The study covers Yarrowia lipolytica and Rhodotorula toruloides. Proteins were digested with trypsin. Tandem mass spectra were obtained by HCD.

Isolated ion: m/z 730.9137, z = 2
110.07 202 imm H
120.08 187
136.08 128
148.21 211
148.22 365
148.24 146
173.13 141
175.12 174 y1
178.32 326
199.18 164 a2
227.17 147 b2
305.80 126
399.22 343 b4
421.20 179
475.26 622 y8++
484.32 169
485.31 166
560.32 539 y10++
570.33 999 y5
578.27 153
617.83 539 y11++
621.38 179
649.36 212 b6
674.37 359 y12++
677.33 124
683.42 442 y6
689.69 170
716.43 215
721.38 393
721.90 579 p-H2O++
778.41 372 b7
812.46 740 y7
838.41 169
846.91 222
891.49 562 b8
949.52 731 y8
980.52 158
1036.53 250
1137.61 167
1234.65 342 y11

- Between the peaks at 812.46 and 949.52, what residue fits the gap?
  Here the gap is 137.06, a match for histidine (H) with its residue mass of 137.06.

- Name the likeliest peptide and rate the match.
  IIDGLHELPGQIR (confidence 0.99)

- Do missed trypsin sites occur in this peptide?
  Missed sites: 0.

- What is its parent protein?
  glutamine--fructose-6-phosphate transaminase (isomerizing) (AAT19DRAFT_12099, A0A2T0AF90, Rhodotorula toruloides), residues 544 to 556 (not unique: other genes encoding it, 2).

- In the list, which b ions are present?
  b2, b4, b6, b7 and b8.

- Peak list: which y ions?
  y1, y5, y6, y7, y8, y10, y11 and y12.